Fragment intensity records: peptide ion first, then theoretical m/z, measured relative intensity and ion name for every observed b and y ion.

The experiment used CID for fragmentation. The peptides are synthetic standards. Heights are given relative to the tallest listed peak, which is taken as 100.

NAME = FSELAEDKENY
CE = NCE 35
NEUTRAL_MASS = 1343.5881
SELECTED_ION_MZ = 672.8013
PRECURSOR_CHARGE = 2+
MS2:
m/z = 235.108 y = 7 assignment = b2
m/z = 296.124 y = 12 assignment = y2
m/z = 364.150 y = 16 assignment = b3
m/z = 399.169 y = 2 assignment = y6^2
m/z = 425.167 y = 3 assignment = y3
m/z = 477.234 y = 21 assignment = b4
m/z = 491.230 y = 2 assignment = y8^2
m/z = 525.243 y = 3 assignment = b9^2
m/z = 548.271 y = 20 assignment = b5
m/z = 553.262 y = 13 assignment = y4
m/z = 555.751 y = 7 assignment = y9^2
m/z = 582.264 y = 100 assignment = b10^2
m/z = 599.267 y = 4 assignment = y10^2
m/z = 677.314 y = 2 assignment = b6
m/z = 792.341 y = 13 assignment = b7
m/z = 797.331 y = 55 assignment = y6
m/z = 868.368 y = 65 assignment = y7
m/z = 920.436 y = 8 assignment = b8
m/z = 981.452 y = 20 assignment = y8
m/z = 1049.479 y = 28 assignment = b9
m/z = 1110.495 y = 8 assignment = y9
m/z = 1163.521 y = 21 assignment = b10
m/z = 1197.527 y = 2 assignment = y10

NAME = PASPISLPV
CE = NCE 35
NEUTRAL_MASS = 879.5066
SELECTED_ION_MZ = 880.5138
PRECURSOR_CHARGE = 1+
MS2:
m/z = 256.129 y = 1 assignment = b3
m/z = 466.266 y = 10 assignment = b5
m/z = 553.298 y = 6 assignment = b6
m/z = 625.392 y = 7 assignment = y6
m/z = 666.382 y = 100 assignment = b7
m/z = 712.424 y = 2 assignment = y7
m/z = 763.435 y = 3 assignment = b8

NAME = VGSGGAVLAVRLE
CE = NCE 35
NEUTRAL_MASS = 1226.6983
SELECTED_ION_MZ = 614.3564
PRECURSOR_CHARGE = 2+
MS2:
m/z = 244.129 y = 1 assignment = b3
m/z = 261.145 y = 9 assignment = y2
m/z = 358.172 y = 2 assignment = b5
m/z = 400.255 y = 2 assignment = y7^2
m/z = 417.246 y = 58 assignment = y3
m/z = 429.209 y = 11 assignment = b6
m/z = 435.774 y = 1 assignment = y8^2
m/z = 484.288 y = 28 assignment = b11^2
m/z = 516.314 y = 44 assignment = y4
m/z = 528.278 y = 22 assignment = b7
m/z = 536.311 y = 5 assignment = y11^2
m/z = 540.830 y = 23 assignment = b12^2
m/z = 564.822 y = 7 assignment = y12^2
m/z = 587.351 y = 67 assignment = y5
m/z = 641.362 y = 18 assignment = b8
m/z = 700.435 y = 100 assignment = y6
m/z = 712.399 y = 21 assignment = b9
m/z = 799.504 y = 49 assignment = y7
m/z = 811.467 y = 31 assignment = b10
m/z = 870.541 y = 9 assignment = y8
m/z = 927.562 y = 9 assignment = y9
m/z = 967.568 y = 22 assignment = b11
m/z = 984.584 y = 5 assignment = y10
m/z = 1071.616 y = 3 assignment = y11
m/z = 1080.652 y = 4 assignment = b12
m/z = 1128.637 y = 2 assignment = y12

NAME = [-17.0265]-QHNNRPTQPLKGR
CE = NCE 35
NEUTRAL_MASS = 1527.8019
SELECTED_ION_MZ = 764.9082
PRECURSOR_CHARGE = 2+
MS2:
m/z = 232.140 y = 2 assignment = y2
m/z = 249.098 y = 6 assignment = b2
m/z = 360.235 y = 3 assignment = y3
m/z = 363.141 y = 10 assignment = b3
m/z = 448.769 y = 4 assignment = y8^2
m/z = 473.319 y = 2 assignment = y4
m/z = 477.184 y = 9 assignment = b4
m/z = 480.226 y = 15 assignment = b8^2
m/z = 526.820 y = 4 assignment = y9^2
m/z = 528.752 y = 2 assignment = b9^2
m/z = 570.372 y = 27 assignment = y5
m/z = 583.841 y = 9 assignment = y10^2
m/z = 585.294 y = 5 assignment = b10^2
m/z = 633.285 y = 33 assignment = b5
m/z = 640.863 y = 11 assignment = y11^2
m/z = 649.342 y = 3 assignment = b11^2
m/z = 677.852 y = 8 assignment = b12^2
m/z = 698.431 y = 5 assignment = y6
m/z = 730.338 y = 4 assignment = b6
m/z = 799.478 y = 3 assignment = y7
m/z = 831.386 y = 5 assignment = b7
m/z = 896.531 y = 100 assignment = y8
m/z = 959.444 y = 35 assignment = b8
m/z = 1169.581 y = 16 assignment = b10
m/z = 1280.718 y = 2 assignment = y11
m/z = 1297.676 y = 8 assignment = b11
m/z = 1354.698 y = 12 assignment = b12

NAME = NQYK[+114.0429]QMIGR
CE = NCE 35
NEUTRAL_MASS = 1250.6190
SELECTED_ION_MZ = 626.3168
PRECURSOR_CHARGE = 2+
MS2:
m/z = 232.140 y = 51 assignment = y2
m/z = 243.109 y = 29 assignment = b2
m/z = 345.224 y = 32 assignment = y3
m/z = 388.688 y = 8 assignment = b5^2
m/z = 406.172 y = 31 assignment = b3
m/z = 423.734 y = 5 assignment = y6^2
m/z = 454.208 y = 6 assignment = b6^2
m/z = 476.265 y = 42 assignment = y4
m/z = 505.266 y = 21 assignment = y7^2
m/z = 510.750 y = 2 assignment = b7^2
m/z = 539.261 y = 9 assignment = b8^2
m/z = 569.295 y = 83 assignment = y8^2
m/z = 604.324 y = 100 assignment = y5
m/z = 648.310 y = 15 assignment = b4
m/z = 776.369 y = 12 assignment = b5
m/z = 846.461 y = 54 assignment = y6
m/z = 907.409 y = 16 assignment = b6
m/z = 1009.525 y = 80 assignment = y7
m/z = 1020.493 y = 43 assignment = b7
m/z = 1077.515 y = 7 assignment = b8
m/z = 1137.583 y = 1 assignment = y8

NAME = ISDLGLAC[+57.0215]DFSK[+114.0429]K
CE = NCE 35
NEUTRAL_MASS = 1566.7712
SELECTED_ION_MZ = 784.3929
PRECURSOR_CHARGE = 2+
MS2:
m/z = 316.150 y = 14 assignment = b3
m/z = 389.251 y = 8 assignment = y2
m/z = 429.234 y = 5 assignment = b4
m/z = 449.708 y = 3 assignment = y6^2
m/z = 476.283 y = 15 assignment = y3
m/z = 485.227 y = 2 assignment = y7^2
m/z = 486.256 y = 19 assignment = b5
m/z = 541.769 y = 3 assignment = y8^2
m/z = 570.279 y = 8 assignment = y9^2
m/z = 599.340 y = 15 assignment = b6
m/z = 623.351 y = 24 assignment = y4
m/z = 626.821 y = 23 assignment = y10^2
m/z = 670.377 y = 16 assignment = b7
m/z = 684.335 y = 24 assignment = y11^2
m/z = 711.340 y = 2 assignment = b12^2
m/z = 727.851 y = 36 assignment = y12^2
m/z = 738.378 y = 24 assignment = y5
m/z = 830.408 y = 4 assignment = b8
m/z = 898.409 y = 70 assignment = y6
m/z = 945.435 y = 9 assignment = b9
m/z = 969.446 y = 100 assignment = y7
m/z = 1082.530 y = 24 assignment = y8
m/z = 1092.503 y = 5 assignment = b10
m/z = 1139.551 y = 58 assignment = y9
m/z = 1179.535 y = 3 assignment = b11
m/z = 1252.635 y = 6 assignment = y10
m/z = 1367.662 y = 2 assignment = y11
m/z = 1421.673 y = 11 assignment = b12
m/z = 1454.694 y = 1 assignment = y12

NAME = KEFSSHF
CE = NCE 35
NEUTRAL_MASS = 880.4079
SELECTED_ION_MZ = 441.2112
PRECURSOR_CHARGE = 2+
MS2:
m/z = 166.086 y = 32 assignment = y1
m/z = 258.145 y = 5 assignment = b2
m/z = 303.145 y = 11 assignment = y2
m/z = 358.672 y = 82 assignment = b6^2
m/z = 377.164 y = 8 assignment = y6^2
m/z = 390.177 y = 5 assignment = y3
m/z = 405.213 y = 8 assignment = b3
m/z = 477.209 y = 13 assignment = y4
m/z = 579.277 y = 11 assignment = b5
m/z = 624.278 y = 66 assignment = y5
m/z = 716.336 y = 55 assignment = b6
m/z = 753.320 y = 100 assignment = y6

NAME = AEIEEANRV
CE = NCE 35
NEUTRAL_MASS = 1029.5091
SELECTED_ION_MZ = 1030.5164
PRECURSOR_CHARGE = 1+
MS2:
m/z = 388.230 y = 2 assignment = y3
m/z = 443.214 y = 4 assignment = b4
m/z = 459.267 y = 23 assignment = y4
m/z = 572.256 y = 2 assignment = b5
m/z = 588.310 y = 39 assignment = y5
m/z = 643.293 y = 4 assignment = b6
m/z = 717.353 y = 2 assignment = y6
m/z = 830.437 y = 100 assignment = y7
m/z = 913.437 y = 28 assignment = b8

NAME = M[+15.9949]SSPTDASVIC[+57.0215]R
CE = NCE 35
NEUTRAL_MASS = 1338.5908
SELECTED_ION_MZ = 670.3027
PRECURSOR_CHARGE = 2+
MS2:
m/z = 235.075 y = 23 assignment = b2
m/z = 322.107 y = 8 assignment = b3
m/z = 335.150 y = 17 assignment = y2
m/z = 448.234 y = 32 assignment = y3
m/z = 509.753 y = 15 assignment = y9^2
m/z = 520.207 y = 2 assignment = b5
m/z = 547.302 y = 14 assignment = y4
m/z = 553.269 y = 21 assignment = y10^2
m/z = 596.785 y = 2 assignment = y11^2
m/z = 634.334 y = 28 assignment = y5
m/z = 635.234 y = 17 assignment = b6
m/z = 705.371 y = 19 assignment = y6
m/z = 706.271 y = 13 assignment = b7
m/z = 793.303 y = 4 assignment = b8
m/z = 820.398 y = 11 assignment = y7
m/z = 892.372 y = 10 assignment = b9
m/z = 921.446 y = 4 assignment = y8
m/z = 1005.456 y = 8 assignment = b10
m/z = 1018.499 y = 100 assignment = y9
m/z = 1105.531 y = 17 assignment = y10
m/z = 1165.486 y = 4 assignment = b11
m/z = 1192.563 y = 2 assignment = y11